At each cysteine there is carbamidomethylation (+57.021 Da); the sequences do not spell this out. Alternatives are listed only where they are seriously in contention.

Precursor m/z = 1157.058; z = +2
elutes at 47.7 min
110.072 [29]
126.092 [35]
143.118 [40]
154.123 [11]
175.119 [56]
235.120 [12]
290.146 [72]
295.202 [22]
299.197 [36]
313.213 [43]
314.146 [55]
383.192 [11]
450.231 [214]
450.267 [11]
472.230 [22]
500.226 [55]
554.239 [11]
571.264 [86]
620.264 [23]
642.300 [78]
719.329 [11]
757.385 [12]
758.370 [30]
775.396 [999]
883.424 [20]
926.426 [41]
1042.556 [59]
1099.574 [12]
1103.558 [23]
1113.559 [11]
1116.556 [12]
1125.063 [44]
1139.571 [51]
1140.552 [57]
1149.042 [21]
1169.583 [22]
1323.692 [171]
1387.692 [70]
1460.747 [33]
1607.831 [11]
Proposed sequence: [Carbamyl]-GVNWAAFHPTM[Oxidation]PLIVSGADDR
Estimated confidence: fairly high, 90%
Modified residues: carbamylation on the N-terminus and oxidation on M11
Chemical formula: C102H153N29O31S
Bonds covered: 10 of 20
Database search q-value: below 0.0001
Protein match: Coatomer subunit alpha (Copa, Q8CIE6)
Location: 207-227
Residues whose order the peaks leave open: G1-N3, F7-H8, P9-M11, P12-I14, S16-D19
What each peak is:
110.072 [29] = imm. H
126.092 [35] = ?
143.118 [40] = ?
154.123 [11] = ?
175.119 [56] = y1+
235.120 [12] = ?
290.146 [72] = y2+
295.202 [22] = ?
299.197 [36] = ?
313.213 [43] = ?
314.146 [55] = b3+
383.192 [11] = ?
450.231 [214] = ?
450.267 [11] = ?
472.230 [22] = a4+
500.226 [55] = b4+
554.239 [11] = b5-NH3+
571.264 [86] = b5+
620.264 [23] = y6+
642.300 [78] = b6+
719.329 [11] = y7+
757.385 [12] = ?
758.370 [30] = ?
775.396 [999] = ?
883.424 [20] = ?
926.426 [41] = b8+
1042.556 [59] = y10+
1099.574 [12] = ?
1103.558 [23] = ?
1113.559 [11] = ?
1116.556 [12] = ?
1125.063 [44] = p-CH4SO++
1139.571 [51] = ?
1140.552 [57] = ?
1149.042 [21] = ?
1169.583 [22] = ?
1323.692 [171] = y13-CH4SO+
1387.692 [70] = y13+
1460.747 [33] = y14-CH4SO+
1607.831 [11] = y15-CH4SO+

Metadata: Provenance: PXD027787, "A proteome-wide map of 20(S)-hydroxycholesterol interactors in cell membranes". The sample derives from Mus musculus. The digesting enzyme was trypsin. Frag. method: HCD.